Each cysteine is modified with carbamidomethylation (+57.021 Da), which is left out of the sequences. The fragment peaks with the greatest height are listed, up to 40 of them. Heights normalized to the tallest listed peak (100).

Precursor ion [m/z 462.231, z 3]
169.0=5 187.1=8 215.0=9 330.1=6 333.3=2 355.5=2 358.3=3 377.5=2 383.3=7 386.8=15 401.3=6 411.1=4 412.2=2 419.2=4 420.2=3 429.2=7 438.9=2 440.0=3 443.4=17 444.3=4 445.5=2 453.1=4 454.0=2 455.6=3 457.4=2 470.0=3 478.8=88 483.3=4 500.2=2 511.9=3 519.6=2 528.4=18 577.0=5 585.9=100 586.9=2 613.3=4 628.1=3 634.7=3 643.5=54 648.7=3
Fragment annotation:
- y3, 333.3
- y7^2, 358.3
- y8^2, 386.8
- y9^2, 443.4
- y10^2, 478.8
- y11^2, 528.4
- y12^2, 585.9
- y13^2, 643.5
- b2, 215.0
- b3, 330.1
- b4, 429.2
- b5, 500.2
- b6, 613.3
- b4-H2O, 411.1
- a2, 187.1
- b4-H2O iso1, 412.2
Ranking:
1. VDDVAIGHSASSAR, firm
Calculated mass: 1383.6743 Da | Explained intensity: 81% | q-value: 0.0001 | Protein: Treble clef zinc finger domain-containing protein (TB927.1.1730, Q4GZ46) | Position in protein: 405-418 | Neutral mass: 1383.671 Da

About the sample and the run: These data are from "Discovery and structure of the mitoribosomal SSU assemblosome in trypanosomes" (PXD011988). Taxonomy: Trypanosoma brucei brucei TREU927. The sample: strain: TREU927; material: affinity-purified mitoribosomal small subunit assembly intermediate. The peptides result from digestion with trypsin. Instrument | LTQ Orbitrap Elite. Fragment m/z values are accurate only to about 0.5.